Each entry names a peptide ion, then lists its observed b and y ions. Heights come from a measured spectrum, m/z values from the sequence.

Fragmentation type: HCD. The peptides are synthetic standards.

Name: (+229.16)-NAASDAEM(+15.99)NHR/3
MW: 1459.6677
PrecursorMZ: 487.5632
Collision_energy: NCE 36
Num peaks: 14
175.119 41 y1
287.132 6 y4^2+
312.178 17 y2
344.213 23 b1
387.172 12 y6^2+
415.250 100 b2
426.221 21 y3
486.287 52 b3
573.319 19 b4
688.346 99 b5
702.299 13 y5
759.383 28 b6
773.336 4 y6
888.426 12 b7

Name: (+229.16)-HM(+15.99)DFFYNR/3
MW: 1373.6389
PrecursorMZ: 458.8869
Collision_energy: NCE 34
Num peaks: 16
175.119 30 y1
184.118 23 b1^2+
226.616 1 y3^2+
257.636 20 b2^2+
289.162 22 y2
300.150 2 y4^2+
315.149 100 b3^2+
367.229 86 b1
388.684 7 b4^2+
452.225 94 y3
514.265 3 b2
599.294 86 y4
629.291 19 b3
746.362 28 y5
776.360 6 b4
861.389 14 y6

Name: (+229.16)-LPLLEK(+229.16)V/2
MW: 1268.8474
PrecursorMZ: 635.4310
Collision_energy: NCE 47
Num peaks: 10
343.254 100 b1
440.307 15 b2
475.344 45 y2
553.391 16 b3
604.387 28 y3
666.475 6 b4
717.471 23 y4
795.518 4 b5
830.555 10 y5
927.608 29 y6

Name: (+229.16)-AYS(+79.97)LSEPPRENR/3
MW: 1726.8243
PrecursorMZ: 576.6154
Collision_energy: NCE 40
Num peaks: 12
175.119 22 y1
289.162 21 y2
301.207 13 b1
336.183 6 y5^2+
384.709 100 y6^2+
418.204 5 y3
449.230 1 y7^2+
464.271 10 b2
492.746 2 y8^2+
549.289 6 y9^2+
671.358 4 y5
768.411 4 y6

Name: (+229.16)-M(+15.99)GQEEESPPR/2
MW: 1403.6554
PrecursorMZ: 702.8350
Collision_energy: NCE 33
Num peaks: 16
175.119 10 y1
272.172 4 y2
369.224 39 y3
377.206 16 b1
434.227 3 b2
456.257 100 y4
562.286 5 b3
585.299 26 y5
691.328 11 b4
714.342 19 y6
820.371 9 b5
843.384 4 y7
949.413 20 b6
971.443 3 y8
1028.464 15 y9
1036.445 16 b7

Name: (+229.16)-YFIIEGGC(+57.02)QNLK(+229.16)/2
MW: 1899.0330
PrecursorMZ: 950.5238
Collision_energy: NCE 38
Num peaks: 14
376.276 99 y1
393.234 84 b1
489.360 25 y2
540.302 100 b2
603.403 19 y3
653.386 80 b3
731.461 10 y4
766.470 33 b4
895.513 20 b5
1005.535 30 y7
1009.556 9 b7
1134.578 16 y8
1169.586 6 b8
1247.661 13 y9

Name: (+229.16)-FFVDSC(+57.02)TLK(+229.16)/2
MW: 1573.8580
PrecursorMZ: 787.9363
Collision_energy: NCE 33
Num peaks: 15
376.276 95 y1
377.239 100 b1
489.360 22 y2
524.307 56 b2
590.407 17 y3
623.375 26 b3
738.402 63 b4
750.438 9 y4
825.434 6 b5
837.470 49 y5
952.497 20 y6
985.465 5 b6
1051.566 11 y7
1086.513 5 b7
1198.634 13 y8

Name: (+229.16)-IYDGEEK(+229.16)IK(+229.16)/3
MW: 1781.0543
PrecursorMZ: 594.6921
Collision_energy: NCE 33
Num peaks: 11
343.254 20 b1
376.276 13 y1
423.812 20 y3^2+
488.334 20 y4^2+
489.360 7 y2
581.366 100 y6^2+
621.345 47 b3
638.879 7 y7^2+
647.358 7 b7^2+
703.900 7 b8^2+
720.411 40 y8^2+